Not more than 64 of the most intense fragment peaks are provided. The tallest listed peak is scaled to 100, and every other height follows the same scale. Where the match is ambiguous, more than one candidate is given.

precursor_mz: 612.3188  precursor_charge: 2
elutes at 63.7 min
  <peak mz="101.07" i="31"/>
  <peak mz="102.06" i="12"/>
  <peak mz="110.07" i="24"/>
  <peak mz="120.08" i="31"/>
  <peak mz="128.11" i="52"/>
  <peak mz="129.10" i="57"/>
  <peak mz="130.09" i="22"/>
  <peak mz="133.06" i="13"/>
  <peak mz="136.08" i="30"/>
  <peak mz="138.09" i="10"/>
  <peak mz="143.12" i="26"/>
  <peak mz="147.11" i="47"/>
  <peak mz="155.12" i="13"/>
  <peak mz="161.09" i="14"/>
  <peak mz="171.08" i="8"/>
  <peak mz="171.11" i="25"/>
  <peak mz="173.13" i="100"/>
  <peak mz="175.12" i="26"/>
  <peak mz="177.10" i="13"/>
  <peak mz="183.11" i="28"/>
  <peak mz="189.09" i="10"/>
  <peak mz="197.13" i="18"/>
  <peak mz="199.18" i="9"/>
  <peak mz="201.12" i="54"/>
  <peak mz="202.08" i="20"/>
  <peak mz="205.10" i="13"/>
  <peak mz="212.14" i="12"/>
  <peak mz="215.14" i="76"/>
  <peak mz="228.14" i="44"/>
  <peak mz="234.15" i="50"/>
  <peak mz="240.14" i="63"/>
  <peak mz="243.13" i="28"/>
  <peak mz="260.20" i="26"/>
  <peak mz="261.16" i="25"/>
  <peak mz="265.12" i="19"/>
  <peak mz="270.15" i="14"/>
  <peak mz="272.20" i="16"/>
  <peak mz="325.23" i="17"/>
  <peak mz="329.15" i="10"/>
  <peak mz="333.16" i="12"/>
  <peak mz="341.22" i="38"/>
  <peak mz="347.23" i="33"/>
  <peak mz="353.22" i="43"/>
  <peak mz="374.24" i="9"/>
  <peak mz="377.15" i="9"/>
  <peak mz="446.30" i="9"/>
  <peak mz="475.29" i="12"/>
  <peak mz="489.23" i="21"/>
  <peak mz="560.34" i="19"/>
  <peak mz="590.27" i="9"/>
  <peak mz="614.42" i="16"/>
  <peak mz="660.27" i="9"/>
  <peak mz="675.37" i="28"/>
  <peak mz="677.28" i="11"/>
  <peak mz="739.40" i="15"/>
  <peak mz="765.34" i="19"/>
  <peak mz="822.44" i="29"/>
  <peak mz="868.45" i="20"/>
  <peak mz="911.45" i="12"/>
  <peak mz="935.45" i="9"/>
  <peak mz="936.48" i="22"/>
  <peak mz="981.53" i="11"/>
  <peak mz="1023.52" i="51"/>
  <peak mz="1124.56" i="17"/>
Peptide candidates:
1. VTSNFDNVLSK (99%)
Modifications: none | Elemental formula: C53H86N14O19 | Precursor error: +3.0 ppm | Explained intensity: 40% | Backbone bonds with an ion: 10 of 10 | Species: Candida albicans | Residues whose order the peaks leave open: none
Annotated peaks: 120.08 Imm-F; 129.10 y1-H2O; 130.09 y1-NH3; 147.11 y1; 173.13 a2; 183.11 b2-H2O; 201.12 b2; 234.15 y2; 270.15 b3-H2O; 329.15 int. DNV; 347.23 y3; 377.15 int. NFD; 446.30 y4; 560.34 y5; 675.37 y6; 822.44 y7; 936.48 y8; 1023.52 y9; 1124.56 y10

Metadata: The material is from Candida albicans. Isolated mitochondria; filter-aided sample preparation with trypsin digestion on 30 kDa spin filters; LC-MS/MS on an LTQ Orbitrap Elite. Sample conditions: material: isolated mitochondria; extract: FASP trypsin digest. Digestion protease: trypsin. Instrument: LTQ Orbitrap Elite (fragmentation by HCD).